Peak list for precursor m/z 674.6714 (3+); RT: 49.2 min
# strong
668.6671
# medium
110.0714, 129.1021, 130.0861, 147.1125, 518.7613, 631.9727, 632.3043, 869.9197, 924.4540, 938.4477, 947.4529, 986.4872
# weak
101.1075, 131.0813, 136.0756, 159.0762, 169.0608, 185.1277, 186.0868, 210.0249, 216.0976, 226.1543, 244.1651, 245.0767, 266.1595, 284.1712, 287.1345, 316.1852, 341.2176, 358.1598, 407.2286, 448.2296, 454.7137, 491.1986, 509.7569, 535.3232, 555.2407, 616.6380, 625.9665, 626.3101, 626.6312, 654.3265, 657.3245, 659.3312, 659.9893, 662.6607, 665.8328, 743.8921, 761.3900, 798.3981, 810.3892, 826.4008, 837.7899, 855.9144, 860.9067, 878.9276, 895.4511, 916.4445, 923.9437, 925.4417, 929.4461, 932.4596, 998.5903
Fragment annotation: y1 +K at 147.1125 | y2 +H at 284.1712 | y9 2+ at 518.7613 | y13 2+ at 761.3900 | y17 2+ at 932.4596 | b2 +TG at 159.0762 | b3 +G at 216.0976 | b4 +A at 287.1345 | b7 +VDR at 657.3245 | b10 +LTD at 986.4872 | b13 2+ +TSR at 665.8328 | b16 2+ +YTG at 826.4008 | b17 2+ +S at 869.9197 | b18 2+ +H at 938.4477 | y1-H2O at 129.1021 | y1-NH3 at 130.0861 | y2-H2O at 266.1595 | y9-H2O 2+ at 509.7569 | y14-NH3 2+ at 810.3892 | y16-NH3 2+ at 895.4511 | b17-H2O 2+ at 860.9067 | b18-H2O 2+ at 929.4461 | a2 at 131.0813 | precursor-H2O 3+ at 668.6671 | int GGA at 186.0868 | immonium K at 101.1075 | immonium H at 110.0714 | immonium Y at 136.0756
Assignment: TGGAVDRLTDTSRYTGSHK [0.99]
Calculated monoisotopic mass: 2020.9926 Da
Precursor mass error: -0.1 ppm
Share of listed intensity explained: 61%
Backbone bonds with an ion: 10 of 18
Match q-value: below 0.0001
Source protein: Tubulin polymerization-promoting protein family member 3 (TPPP3, Q9BW30)
Taxon: Homo sapiens
Observed mass: 2020.992 Da
Order not shown by the fragments: T1-G2, V5-D6, L8-D10, T11-R13, Y14-G16

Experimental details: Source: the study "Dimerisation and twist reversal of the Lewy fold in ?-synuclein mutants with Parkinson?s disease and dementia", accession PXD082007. The specimen is from Homo sapiens. The sample: material: brain; extract: sarkosyl-insoluble fraction; clinical group: Parkinson's disease; method: label-free LC-MS/MS, Q Exactive Plus. Proteins were subjected to digestion with trypsin. Frag. method: HCD.